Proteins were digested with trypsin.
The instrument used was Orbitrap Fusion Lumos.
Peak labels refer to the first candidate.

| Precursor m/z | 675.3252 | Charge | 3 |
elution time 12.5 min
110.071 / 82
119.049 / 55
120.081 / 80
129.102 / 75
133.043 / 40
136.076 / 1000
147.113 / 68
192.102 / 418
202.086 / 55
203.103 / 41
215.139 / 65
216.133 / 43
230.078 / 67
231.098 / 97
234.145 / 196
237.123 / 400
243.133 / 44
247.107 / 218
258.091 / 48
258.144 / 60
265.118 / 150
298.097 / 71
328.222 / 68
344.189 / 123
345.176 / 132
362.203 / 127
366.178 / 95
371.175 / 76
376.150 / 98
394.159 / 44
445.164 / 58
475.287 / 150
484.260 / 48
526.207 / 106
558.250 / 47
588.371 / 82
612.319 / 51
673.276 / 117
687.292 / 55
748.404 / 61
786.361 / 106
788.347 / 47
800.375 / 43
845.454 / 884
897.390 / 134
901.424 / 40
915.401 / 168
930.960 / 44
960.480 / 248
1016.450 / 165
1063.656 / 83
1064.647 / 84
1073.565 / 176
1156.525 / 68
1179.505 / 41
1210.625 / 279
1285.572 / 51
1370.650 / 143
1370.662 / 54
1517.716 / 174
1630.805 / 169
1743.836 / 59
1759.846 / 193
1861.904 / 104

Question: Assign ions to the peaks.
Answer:
y1 +K 147.113
y2 +S 234.145
y3 +Q 362.203
y4 +L 475.287
y5 +L 588.371
y6 +C[+57.0215] 748.404
y7 +P 845.454
y8 +D 960.480
y9 +L 1073.565
y10 +H 1210.625
y11 +C[+57.0215] 1370.650
y12 +F 1517.716
y13 +L 1630.805
y14 +E 1759.846
b2 +YT 265.118
b3 +E 394.159
b9 1179.505
y1-H2O 129.102
y2-H2O 216.133
y3-H2O 344.189
y3-NH3 345.176
b2-H2O 247.107
b3-H2O 376.150
a2 237.123
internal-TE-CO 203.103
internal-EL-CO 215.139
internal-TE 231.098
internal-EL 243.133
internal-PC[+57.0215] 258.091
internal-C[+57.0215]H 298.097
internal-HLD 366.178
internal-PC[+57.0215]L 371.175
internal-FC[+57.0215]H 445.164
internal-PC[+57.0215]LL 484.260
internal-C[+57.0215]HLD 526.207
internal-LFC[+57.0215]H 558.250
internal-PC[+57.0215]LLQ 612.319
imm(H) 110.071
imm(F) 120.081
imm(C(cam)) 133.043
imm(Y) 136.076

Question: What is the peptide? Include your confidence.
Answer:
- YTELFC[+57.0215]HLDPC[+57.0215]LLQSK: confident, 99%

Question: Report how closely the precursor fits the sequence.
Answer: With a calculated m/z of 675.3254, the error comes to -0.3 ppm.

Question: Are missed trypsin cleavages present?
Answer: None.

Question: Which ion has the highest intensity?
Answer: Assignment for m/z 136.076: imm(Y), i.e. the immonium ion of tyrosine.

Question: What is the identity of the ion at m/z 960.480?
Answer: At m/z 960.480 the ion is y8, which denotes the last 8 residues (DPCLLQSK), charge 1+.